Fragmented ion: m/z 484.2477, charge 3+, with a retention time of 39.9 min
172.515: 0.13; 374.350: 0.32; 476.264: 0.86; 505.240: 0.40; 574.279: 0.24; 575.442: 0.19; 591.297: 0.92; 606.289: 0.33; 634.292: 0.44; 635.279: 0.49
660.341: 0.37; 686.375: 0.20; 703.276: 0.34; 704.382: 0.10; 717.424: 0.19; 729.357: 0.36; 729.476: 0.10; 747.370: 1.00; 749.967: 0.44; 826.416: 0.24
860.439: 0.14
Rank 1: DGEKGFILDGFPR
Certainty: 90%
Modifications: none; Elemental formula: C66H99N17O20; Precursor mass error: -2.7 ppm; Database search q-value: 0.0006; Organism: Chlamydomonas reinhardtii; Order taken from the database: D1-F6, G10-R13
Labelled peaks:
- y4, 476.264
- y5, 591.297
- y6, 704.382
- b6, 634.292
- b7, 747.370
- b8, 860.439
- y6-18, 686.375
- b7-18, 729.357

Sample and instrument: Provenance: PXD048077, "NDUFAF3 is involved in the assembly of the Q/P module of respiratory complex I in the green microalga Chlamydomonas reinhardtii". The origin of the sample is Chlamydomonas reinhardtii. Experimental condition: material: purified mitochondria; extract: immunoprecipitation eluate. The digesting enzyme was trypsin. Instrument used: Q Exactive.